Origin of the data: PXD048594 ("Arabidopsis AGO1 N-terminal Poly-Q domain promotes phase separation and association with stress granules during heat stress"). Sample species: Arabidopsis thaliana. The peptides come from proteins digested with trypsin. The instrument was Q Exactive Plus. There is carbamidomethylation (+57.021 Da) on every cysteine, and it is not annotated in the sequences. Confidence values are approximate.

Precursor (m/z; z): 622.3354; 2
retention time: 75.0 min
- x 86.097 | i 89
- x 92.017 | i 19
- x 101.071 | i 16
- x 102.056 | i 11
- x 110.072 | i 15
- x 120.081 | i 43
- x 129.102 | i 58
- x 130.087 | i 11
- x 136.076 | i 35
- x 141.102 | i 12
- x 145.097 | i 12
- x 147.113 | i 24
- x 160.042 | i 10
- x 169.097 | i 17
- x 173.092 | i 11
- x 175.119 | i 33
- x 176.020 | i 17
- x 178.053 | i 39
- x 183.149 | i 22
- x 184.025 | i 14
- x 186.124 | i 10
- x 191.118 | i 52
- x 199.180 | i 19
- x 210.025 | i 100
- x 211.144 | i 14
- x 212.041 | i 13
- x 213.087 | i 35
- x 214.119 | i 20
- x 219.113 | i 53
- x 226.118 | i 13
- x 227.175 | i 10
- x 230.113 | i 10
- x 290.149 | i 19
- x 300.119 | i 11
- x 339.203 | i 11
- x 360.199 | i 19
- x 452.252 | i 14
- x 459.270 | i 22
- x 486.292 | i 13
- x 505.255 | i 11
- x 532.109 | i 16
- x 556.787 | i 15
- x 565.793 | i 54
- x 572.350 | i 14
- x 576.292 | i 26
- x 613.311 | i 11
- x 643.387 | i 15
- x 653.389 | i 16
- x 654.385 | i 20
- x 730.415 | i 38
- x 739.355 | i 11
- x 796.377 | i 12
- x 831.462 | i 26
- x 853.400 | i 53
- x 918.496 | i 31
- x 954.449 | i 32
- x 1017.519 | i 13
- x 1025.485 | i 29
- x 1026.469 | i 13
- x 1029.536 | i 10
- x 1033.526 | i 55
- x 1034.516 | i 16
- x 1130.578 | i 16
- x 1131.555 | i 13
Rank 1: LPDSTSALVGQR (confidence 99%)
Elemental formula: C52H90N16O19 | Matched intensity: 32% | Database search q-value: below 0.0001 | Neutral mass: 1242.656 Da | Order taken from the database: G10-Q11
Annotation: imm L/I at 86.097; imm Q at 101.071; y1 at 175.119; a2 at 183.149; b2 at 211.144; internal PDS at 300.119; y3 at 360.199; y4 at 459.270; y11-H2O²⁺ at 556.787; y11²⁺ at 565.793; y5 at 572.350; y6 at 643.387; y7 at 730.415; y8 at 831.462; y9 at 918.496; y10 at 1033.526; y11 at 1130.578